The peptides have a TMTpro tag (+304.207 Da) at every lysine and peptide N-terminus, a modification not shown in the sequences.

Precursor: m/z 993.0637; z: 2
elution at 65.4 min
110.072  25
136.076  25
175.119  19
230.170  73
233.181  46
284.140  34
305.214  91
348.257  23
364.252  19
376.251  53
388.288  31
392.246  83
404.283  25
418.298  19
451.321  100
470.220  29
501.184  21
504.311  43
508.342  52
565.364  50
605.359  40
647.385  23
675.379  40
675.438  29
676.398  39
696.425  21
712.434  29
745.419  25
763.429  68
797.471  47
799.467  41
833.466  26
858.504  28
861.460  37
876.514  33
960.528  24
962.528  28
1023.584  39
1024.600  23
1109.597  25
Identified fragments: 451.321 is y1 +K | 508.342 is y2 +G | 565.364 is y3 +G | 712.434 is y4 +F | 799.467 is y5 +S | 962.528 is y6 +Y | 1109.597 is y7 +F | 376.251 is b1 +A | 504.311 is b2 +Q | 605.359 is b3 +T | 676.398 is b4 +A | 763.429 is b5 +S | 876.514 is b6 +L | 1023.584 is b7 +F | 745.419 is b5-18 | 858.504 is b6-18 | 348.257 is a1 | 136.076 is Imm-Y | 305.214 is intact tag
Hits:
  AQTASLFYSFGGK, probable
PTMs: only the fixed ones; Monoisotopic mass: 1984.0915 Da; Matched intensity: 54%; Bond coverage: 12 of 12; Protein match: Translation factor Guf1, mitochondrial (Guf1, Q8C3X4); Location: 102-114; Protein's organism: Mus musculus; Observed mass: 1984.113 Da; Residues whose order the peaks leave open: none

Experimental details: Organism: Mus musculus. Recorded for this sample: run type: fraction series; material: liver; fraction: 15. The protease here was trypsin. Instrument: Orbitrap Exploris 480, HCD.